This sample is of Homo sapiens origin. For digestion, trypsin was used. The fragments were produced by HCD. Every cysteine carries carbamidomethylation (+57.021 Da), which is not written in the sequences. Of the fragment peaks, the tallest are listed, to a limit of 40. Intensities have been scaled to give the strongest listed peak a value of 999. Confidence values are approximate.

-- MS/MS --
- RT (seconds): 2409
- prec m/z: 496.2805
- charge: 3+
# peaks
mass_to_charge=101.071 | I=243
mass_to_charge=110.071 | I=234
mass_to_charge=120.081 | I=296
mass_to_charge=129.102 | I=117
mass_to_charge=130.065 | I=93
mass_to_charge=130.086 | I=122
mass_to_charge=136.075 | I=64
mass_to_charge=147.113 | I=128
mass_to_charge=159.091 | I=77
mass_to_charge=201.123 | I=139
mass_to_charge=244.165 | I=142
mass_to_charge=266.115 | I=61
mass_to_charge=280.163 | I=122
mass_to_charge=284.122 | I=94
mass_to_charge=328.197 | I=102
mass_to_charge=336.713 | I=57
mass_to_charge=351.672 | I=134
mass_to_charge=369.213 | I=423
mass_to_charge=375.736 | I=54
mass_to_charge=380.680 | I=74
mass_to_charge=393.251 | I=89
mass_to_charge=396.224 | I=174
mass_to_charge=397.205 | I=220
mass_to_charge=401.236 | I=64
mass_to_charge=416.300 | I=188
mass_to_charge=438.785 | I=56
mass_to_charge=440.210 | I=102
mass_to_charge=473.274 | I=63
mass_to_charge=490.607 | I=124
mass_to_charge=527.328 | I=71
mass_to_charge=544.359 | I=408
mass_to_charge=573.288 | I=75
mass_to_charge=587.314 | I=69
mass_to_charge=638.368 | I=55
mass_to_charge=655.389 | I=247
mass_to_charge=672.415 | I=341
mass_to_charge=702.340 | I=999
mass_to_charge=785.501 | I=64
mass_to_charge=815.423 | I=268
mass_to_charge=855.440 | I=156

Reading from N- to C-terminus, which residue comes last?
K, that is, lysine.

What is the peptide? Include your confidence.
MRLWDLQQLRK
Assignment confidence: 99%

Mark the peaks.
y1 +K at 147.113, y3 +LR at 416.300, y4 +Q at 544.359, y5 +Q at 672.415, y5++ at 336.713, y6 +L at 785.501, y6++ at 393.251, b3 +MRL at 401.236, b3++ at 201.123, b4 +W at 587.314, b5 +D at 702.340, b5++ at 351.672, b6 +L at 815.423, y1-H2O at 129.102, y1-NH3 at 130.086, y4-NH3 at 527.328, y5-NH3 at 655.389, y5-NH3++ at 328.197, p-NH3+++ at 490.607, immonium Q at 101.071, immonium W at 159.091

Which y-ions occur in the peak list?
y1, y3, y4, y5 and y6.

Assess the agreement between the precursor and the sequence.
theoretical_mz=496.2819; error=-2.8 ppm.

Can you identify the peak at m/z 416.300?
The annotation at m/z 416.300 is y3, which stands for the last 3 residues (LRK), charge 1+.

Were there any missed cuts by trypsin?
The sequence shows 2: after R2 and R10.